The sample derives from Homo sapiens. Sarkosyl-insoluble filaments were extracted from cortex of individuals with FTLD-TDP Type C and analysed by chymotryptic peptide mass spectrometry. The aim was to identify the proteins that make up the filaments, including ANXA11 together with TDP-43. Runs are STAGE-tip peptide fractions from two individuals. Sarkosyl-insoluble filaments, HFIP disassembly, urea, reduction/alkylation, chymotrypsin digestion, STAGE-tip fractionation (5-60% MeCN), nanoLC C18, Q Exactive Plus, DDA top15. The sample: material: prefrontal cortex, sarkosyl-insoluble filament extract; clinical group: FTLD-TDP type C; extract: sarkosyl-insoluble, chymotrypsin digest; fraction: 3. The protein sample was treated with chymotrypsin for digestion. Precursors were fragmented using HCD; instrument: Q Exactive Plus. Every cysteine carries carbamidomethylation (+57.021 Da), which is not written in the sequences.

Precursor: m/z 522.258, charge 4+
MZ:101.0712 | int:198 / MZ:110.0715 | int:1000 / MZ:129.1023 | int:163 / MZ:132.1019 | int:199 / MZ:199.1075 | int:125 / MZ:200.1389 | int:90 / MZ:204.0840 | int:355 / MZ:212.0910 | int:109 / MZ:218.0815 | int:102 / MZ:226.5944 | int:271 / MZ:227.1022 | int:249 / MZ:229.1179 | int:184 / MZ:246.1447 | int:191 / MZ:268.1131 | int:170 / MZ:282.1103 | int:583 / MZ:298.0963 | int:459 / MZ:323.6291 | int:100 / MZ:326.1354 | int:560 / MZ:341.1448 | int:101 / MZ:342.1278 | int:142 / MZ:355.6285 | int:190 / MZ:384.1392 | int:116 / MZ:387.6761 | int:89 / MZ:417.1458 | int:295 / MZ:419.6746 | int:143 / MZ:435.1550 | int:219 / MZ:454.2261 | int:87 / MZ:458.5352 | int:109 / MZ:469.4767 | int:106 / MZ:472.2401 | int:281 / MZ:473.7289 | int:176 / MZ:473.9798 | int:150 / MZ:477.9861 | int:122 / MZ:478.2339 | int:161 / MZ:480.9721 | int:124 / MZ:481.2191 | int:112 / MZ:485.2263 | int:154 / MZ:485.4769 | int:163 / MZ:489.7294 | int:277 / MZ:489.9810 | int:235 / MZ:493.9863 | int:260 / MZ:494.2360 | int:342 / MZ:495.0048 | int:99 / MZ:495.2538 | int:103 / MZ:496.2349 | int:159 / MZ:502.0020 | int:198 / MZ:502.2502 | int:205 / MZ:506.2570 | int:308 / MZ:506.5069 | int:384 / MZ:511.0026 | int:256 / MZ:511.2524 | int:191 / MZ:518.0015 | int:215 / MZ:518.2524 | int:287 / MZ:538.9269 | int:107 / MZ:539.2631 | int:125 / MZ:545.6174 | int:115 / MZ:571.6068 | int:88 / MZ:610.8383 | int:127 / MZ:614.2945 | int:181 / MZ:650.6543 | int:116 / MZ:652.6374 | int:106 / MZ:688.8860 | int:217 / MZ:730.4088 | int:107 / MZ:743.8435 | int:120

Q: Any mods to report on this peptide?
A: Yes, list oxidation on M5.

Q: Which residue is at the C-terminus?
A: Leucine or isoleucine, symbol L/I.

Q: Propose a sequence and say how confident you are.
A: HCHQM(ox)GVVHRDLKPENL [secure, 99%]

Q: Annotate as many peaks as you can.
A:
y1+	132.1019
y2+	246.1447
y4+	472.2401
y10++	610.8383
y12++	688.8860
b2+	298.0963
b3+	435.1550
b3++	218.0815
b4++	282.1103
b5++	355.6285
b6++	384.1392
b11+++	458.5352
b12++	743.8435
b12+++	496.2349
b13+++	538.9269
b15+++	614.2945
y2-NH3+	229.1179
y4-H2O+	454.2261
b3-H2O+	417.1458
p-CH4SO++++	506.2570
p-NH3++++	518.0015
internal PEN	341.1448
imm. Q	101.0712
imm. H	110.0715
p-CH4SO++++ 13C	506.5069
p-NH3++++ 13C	518.2524
b13+++ 13C	539.2631

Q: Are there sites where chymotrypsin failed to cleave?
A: The count is 1, after L12.

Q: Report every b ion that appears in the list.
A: b2, b3, b4, b5, b6, b11, b12, b13 and b15.